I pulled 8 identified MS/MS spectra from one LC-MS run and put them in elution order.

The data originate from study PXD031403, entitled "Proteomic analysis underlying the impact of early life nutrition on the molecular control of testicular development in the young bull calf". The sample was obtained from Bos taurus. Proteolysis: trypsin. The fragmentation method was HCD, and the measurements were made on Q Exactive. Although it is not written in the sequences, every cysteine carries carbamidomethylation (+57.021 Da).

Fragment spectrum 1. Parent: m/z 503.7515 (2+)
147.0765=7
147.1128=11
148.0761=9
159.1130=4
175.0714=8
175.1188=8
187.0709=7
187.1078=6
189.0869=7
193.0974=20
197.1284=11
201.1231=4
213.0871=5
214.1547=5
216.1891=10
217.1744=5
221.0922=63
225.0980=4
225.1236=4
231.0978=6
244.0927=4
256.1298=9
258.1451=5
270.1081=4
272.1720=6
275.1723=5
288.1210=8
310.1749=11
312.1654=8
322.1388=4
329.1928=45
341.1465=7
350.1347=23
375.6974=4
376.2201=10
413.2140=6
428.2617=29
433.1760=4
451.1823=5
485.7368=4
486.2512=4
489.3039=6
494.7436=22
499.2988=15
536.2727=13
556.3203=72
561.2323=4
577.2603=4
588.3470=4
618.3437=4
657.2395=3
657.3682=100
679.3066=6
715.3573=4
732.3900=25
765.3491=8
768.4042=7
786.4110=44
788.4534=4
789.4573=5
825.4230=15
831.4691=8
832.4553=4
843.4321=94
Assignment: YGETGAVGPR (confidence 99%)
Calculated mass: 1005.4880 Da
Precursor error: +0.5 ppm
Taxon: Bos taurus
Measured neutral mass: 1005.488 Da
Stretches of unproven order: none
Peak identities:
mz,ion
175.1188,y1+
272.1720,y2+
329.1928,y3+
428.2617,y4+
499.2988,y5+
556.3203,y6+
657.3682,y7+
786.4110,y8+
843.4321,y9+
221.0922,b2+
350.1347,b3+
451.1823,b4+
312.1654,y3-NH3+
768.4042,y8-H2O+
825.4230,y9-H2O+
413.2140,y9-H2O++
433.1760,b4-H2O+
561.2323,b6-H2O+
193.0974,a2+
322.1388,a3+
494.7436,parent-H2O++
187.0709,internal GE
213.0871,internal ET-H2O
231.0978,internal ET
270.1081,internal GET-H2O
288.1210,internal GET

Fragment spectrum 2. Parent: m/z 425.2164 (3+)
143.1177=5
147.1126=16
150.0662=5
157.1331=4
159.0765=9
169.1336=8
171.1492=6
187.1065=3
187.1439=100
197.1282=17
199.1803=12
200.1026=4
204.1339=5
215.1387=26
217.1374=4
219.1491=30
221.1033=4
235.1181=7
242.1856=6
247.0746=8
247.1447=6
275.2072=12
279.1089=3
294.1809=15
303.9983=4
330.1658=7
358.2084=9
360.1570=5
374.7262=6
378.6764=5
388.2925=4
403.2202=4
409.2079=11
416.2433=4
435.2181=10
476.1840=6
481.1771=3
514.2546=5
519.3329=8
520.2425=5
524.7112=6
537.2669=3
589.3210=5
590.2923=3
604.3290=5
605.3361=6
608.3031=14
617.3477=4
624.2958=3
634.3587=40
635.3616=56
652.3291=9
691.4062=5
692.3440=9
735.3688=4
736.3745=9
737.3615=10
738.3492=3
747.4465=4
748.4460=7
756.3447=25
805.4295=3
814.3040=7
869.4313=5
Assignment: FVSAIGGM(+15.99)HPNK (confidence 90%)
Calculated mass: 1272.6285 Da
Precursor error: -0.9 ppm
Taxon: Bos taurus
Measured neutral mass: 1272.627 Da
Stretches of unproven order: F1-V2, S3-A4, G6-H9, P10-N11
Peak identities:
mz,ion
147.1126,y1+
358.2084,y3+
756.3447,y7+
378.6764,y7++
869.4313,y8+
435.2181,y8++
514.2546,y10++
247.1447,b2+
692.3440,y7-CH4SO+
805.4295,y8-CH4SO+
403.2202,y8-CH4SO++
219.1491,a2+
Further peaks fit a co-eluting peptide: TLDMIKK [z=2] - b2+ 215.1387, y2+ 275.2072, b3+ 330.1658, y3+ 388.2925, y4+ 519.3329, y5+ 634.3587, y6+ 747.4465

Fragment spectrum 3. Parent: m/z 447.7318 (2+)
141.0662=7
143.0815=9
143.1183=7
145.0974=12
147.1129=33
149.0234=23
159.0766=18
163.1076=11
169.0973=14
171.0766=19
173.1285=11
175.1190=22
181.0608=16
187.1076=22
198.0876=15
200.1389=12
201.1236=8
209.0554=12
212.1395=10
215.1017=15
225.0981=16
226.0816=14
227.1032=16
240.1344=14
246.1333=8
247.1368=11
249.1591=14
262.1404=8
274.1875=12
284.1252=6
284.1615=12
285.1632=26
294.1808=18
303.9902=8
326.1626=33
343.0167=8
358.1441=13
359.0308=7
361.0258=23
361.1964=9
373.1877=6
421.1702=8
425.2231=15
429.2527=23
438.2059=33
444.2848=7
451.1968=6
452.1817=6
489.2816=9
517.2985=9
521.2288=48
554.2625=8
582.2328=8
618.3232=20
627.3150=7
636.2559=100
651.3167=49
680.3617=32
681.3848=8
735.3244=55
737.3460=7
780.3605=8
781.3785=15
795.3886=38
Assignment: VDYEQIK (confidence 90%)
Calculated mass: 893.4494 Da
Precursor error: -0.4 ppm
Taxon: Bos taurus
Measured neutral mass: 893.449 Da
Stretches of unproven order: E4-I6
Peak identities:
mz,ion
147.1129,y1+
517.2985,y4+
680.3617,y5+
795.3886,y6+
215.1017,b2+
187.1076,a2+

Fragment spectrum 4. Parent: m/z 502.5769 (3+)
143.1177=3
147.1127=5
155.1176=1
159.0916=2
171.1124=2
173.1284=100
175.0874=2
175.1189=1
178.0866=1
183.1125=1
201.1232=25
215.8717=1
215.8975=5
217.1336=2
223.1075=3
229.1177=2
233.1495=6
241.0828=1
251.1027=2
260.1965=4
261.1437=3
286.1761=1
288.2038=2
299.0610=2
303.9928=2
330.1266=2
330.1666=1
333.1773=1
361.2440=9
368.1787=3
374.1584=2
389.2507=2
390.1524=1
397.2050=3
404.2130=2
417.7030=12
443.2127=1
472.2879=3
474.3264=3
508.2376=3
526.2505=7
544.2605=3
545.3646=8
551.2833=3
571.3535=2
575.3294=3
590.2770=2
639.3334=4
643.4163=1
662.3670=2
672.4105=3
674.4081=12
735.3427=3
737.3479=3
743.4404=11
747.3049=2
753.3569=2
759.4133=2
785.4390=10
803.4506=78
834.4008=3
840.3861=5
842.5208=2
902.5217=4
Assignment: DHHIEDPSWITR (confidence 90%)
Calculated mass: 1504.7059 Da
Precursor error: +2.0 ppm
Taxon: Bos taurus
Measured neutral mass: 1504.709 Da
Stretches of unproven order: D1-H3, I4-D6, I10-T11
Peak identities:
mz,ion
175.1189,y1+
389.2507,y3+
575.3294,y4+
662.3670,y5+
759.4133,y6+
390.1524,b3+
747.3049,b6+
374.1584,b6++
753.3569,parent++
159.0916,imm. W

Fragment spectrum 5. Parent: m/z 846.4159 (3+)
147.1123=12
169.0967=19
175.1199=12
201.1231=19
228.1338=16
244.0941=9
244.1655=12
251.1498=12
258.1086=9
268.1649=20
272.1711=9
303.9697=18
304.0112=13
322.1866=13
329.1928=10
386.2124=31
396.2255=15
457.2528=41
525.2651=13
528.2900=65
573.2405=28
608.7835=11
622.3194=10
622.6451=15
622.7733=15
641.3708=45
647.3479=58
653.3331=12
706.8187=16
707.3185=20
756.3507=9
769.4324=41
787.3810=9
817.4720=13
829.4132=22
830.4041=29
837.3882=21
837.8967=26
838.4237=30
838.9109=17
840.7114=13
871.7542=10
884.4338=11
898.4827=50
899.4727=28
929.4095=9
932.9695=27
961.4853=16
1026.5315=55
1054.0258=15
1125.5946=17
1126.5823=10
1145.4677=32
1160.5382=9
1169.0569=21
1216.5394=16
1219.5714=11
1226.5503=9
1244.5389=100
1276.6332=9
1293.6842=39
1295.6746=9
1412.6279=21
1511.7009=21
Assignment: VTDDGQEDREVPAVQEQLAAGGPR (confidence 99%)
Calculated mass: 2536.2154 Da
Precursor error: +4.1 ppm
Taxon: Bos taurus
Measured neutral mass: 2536.226 Da
Stretches of unproven order: G5-Q6, E7-E10, P12-A13
Peak identities:
mz,ion
175.1199,y1+
272.1711,y2+
329.1928,y3+
386.2124,y4+
457.2528,y5+
528.2900,y6+
641.3708,y7+
769.4324,y8+
898.4827,y9+
1026.5315,y10+
1125.5946,y11+
1293.6842,y13+
647.3479,y13++
961.4853,y18++
1054.0258,y20++
1169.0569,y22++
1219.5714,y23++
201.1231,b2+
1145.4677,b10+
573.2405,b10++
1244.5389,b11+
622.7733,b11++
1412.6279,b13+
706.8187,b13++
1511.7009,b14+
756.3507,b14++
1160.5382,y22-NH3++
1216.5394,a11+
169.0967,internal PA
228.1338,internal VQ
258.1086,internal QE
268.1649,internal VPA
396.2255,internal PAVQ
525.2651,internal PAVQE
707.3185,b13++ isotope

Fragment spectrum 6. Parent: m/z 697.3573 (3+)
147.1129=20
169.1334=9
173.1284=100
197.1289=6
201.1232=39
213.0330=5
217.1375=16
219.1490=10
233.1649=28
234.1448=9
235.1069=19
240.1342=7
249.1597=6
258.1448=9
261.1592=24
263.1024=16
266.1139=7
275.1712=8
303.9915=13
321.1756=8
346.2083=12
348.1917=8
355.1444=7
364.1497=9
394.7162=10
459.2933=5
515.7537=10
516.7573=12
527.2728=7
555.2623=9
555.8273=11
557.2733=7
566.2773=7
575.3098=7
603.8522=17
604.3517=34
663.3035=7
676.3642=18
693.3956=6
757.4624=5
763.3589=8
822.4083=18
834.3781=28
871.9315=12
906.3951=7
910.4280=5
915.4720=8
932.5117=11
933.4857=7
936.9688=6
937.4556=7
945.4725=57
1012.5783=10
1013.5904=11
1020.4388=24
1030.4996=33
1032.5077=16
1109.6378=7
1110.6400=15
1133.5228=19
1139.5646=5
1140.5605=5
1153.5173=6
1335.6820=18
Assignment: TVFVGNHPVSETEAYIAQK (confidence 99%)
Calculated mass: 2089.0480 Da
Precursor error: +1.0 ppm
Taxon: Bos taurus
Measured neutral mass: 2089.050 Da
Stretches of unproven order: T1-V2, G5-H7, P8-V9, S10-E13, A14-Y15
Peak identities:
mz,ion
147.1129,y1+
275.1712,y2+
346.2083,y3+
459.2933,y4+
693.3956,y6+
1139.5646,y10+
1335.6820,y12+
822.4083,y15++
871.9315,y16++
945.4725,y17++
201.1232,b2+
348.1917,b3+
258.1448,y2-NH3+
676.3642,y6-NH3+
936.9688,y17-NH3++
933.4857,b9-H2O+
173.1284,a2+
364.1497,internal EAY
1140.5605,y10+ isotope

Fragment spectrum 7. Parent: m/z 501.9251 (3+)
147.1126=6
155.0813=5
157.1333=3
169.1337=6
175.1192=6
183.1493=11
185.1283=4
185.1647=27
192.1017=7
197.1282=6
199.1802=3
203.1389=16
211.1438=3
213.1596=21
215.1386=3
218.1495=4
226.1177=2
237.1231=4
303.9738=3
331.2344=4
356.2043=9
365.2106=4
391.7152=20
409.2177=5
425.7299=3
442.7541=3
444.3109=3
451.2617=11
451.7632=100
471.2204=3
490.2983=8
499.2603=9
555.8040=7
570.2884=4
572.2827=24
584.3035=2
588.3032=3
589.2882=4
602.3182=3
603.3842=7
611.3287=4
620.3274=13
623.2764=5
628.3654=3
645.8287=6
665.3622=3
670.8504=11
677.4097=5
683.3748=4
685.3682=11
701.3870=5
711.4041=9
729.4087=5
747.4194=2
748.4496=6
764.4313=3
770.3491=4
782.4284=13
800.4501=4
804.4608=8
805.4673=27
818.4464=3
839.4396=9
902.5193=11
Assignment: YTEIFYQDLRR (confidence 90%)
Calculated mass: 1502.7518 Da
Precursor error: +1.1 ppm
Taxon: Bos taurus
Measured neutral mass: 1502.753 Da
Stretches of unproven order: Y6-R10
Peak identities:
mz,ion
175.1192,y1+
425.7299,y6++
499.2603,y7++
555.8040,y8++
620.3274,y9++
670.8504,y10++
611.3287,y9-H2O++
237.1231,a2+
Further peaks fit a co-eluting peptide: YGPIYSFR [z=2] - y3+ 409.2177, y4+ 572.2827, y5+ 685.3682, y7+ 839.4396

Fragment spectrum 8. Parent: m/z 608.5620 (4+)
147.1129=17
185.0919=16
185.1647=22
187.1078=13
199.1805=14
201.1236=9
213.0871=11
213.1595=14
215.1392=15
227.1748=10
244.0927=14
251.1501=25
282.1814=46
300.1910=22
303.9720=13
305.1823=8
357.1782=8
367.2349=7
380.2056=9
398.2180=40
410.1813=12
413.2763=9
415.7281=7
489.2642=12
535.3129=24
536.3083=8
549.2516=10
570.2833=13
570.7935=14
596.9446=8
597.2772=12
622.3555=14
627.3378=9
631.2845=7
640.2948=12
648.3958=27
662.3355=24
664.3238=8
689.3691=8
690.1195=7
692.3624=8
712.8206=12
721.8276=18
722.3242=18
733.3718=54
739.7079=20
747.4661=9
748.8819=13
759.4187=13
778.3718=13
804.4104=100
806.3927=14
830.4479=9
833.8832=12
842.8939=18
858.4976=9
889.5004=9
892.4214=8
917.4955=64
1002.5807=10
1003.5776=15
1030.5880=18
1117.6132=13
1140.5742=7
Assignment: EIHQDWANREYIEVITSSIK (confidence 90%)
Calculated mass: 2430.2179 Da
Precursor error: +0.4 ppm
Taxon: Bos taurus
Measured neutral mass: 2430.219 Da
Stretches of unproven order: E1-E10, T16-I19
Peak identities:
mz,ion
147.1129,y1+
535.3129,y5+
648.3958,y6+
747.4661,y7+
640.2948,b10++
721.8276,b11++
778.3718,b12++
842.8939,b13++
892.4214,b14++
858.4976,y8-H2O+
631.2845,b10-H2O++
712.8206,b11-H2O++
833.8832,b13-H2O++
215.1392,a2+
722.3242,b11++ isotope
Further peaks fit a co-eluting peptide: VSILAAIDEASK [z=2] - b2+ 187.1078, b3+ 300.1910, y3+ 305.1823, b4+ 413.2763, y5+ 549.2516, y6+ 662.3355, y7+ 733.3718, y8+ 804.4104, y9+ 917.4955, y10+ 1030.5880, y11+ 1117.6132